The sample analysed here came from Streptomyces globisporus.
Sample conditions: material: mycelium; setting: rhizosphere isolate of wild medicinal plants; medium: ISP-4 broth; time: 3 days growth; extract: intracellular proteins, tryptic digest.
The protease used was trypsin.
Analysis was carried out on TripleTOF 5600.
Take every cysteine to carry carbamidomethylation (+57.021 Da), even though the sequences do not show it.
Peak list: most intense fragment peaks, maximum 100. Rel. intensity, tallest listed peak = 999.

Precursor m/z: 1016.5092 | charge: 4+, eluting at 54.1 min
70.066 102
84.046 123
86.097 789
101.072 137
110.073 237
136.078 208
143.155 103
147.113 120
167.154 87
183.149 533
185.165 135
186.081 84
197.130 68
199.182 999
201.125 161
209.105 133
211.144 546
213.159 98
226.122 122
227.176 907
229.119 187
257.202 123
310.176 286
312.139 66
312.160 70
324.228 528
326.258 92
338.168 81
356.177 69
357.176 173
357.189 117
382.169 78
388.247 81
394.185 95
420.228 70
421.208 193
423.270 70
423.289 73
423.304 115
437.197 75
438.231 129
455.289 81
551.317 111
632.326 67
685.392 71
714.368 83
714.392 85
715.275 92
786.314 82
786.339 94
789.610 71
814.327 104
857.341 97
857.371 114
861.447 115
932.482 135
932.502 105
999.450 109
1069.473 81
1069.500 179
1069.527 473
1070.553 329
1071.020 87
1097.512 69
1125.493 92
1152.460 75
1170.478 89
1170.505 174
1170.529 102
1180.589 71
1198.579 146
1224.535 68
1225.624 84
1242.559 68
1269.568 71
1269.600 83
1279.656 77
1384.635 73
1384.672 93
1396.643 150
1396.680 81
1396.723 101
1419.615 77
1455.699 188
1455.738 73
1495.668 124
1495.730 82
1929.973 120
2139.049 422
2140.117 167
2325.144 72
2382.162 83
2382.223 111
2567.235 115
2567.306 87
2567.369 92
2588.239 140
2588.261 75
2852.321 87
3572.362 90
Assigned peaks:
mz,ion
147.113,y1 +K
310.176,y2 +Y
438.231,y3 +Q
551.317,y4 +L
714.392,y5 +Y
861.447,y6 +F
932.482,y7 +A
1069.527,y8 +H
357.189,y8^3+
1198.579,y9 +E
1384.672,y10 +W
1455.699,y11 +A
1929.973,y15
2140.117,y17 +PI
1070.553,y17^2+
227.176,b2 +LI
455.289,b4 +VE
1225.624,b10
1396.680,b12 +GN
1495.730,b13 +V
421.208,y3-NH3
1180.589,y9-H2O
199.182,a2
183.149,int(PI-CO)
185.165,int(IV-CO)
197.130,int(VP)
201.125,int(VE-CO)
209.105,int(HA)
211.144,int(PI)
213.159,int(IV)
229.119,int(VE)
324.228,int(PIL)
357.176,int(VEQ)
685.392,int(PILVFD)
70.066,imm(P)
86.097,imm(L/I)
101.072,imm(Q)
110.073,imm(H)
136.078,imm(Y)
Rank 1: LIVEQVYDHQGNVGQGSVPILVFDAWEHAFYLQYK (0.99)
Mods: none; Monoisotopic mass: 4062.0316 Da; Precursor error: -5.9 ppm; Share of listed intensity explained: 61%; Cleavages seen: 18 of 34; Neutral mass: 4062.008 Da; Residues whose order the peaks leave open: V3-E4, Q5-Q10, G11-N12, G14-V18, P19-I20, L21-D24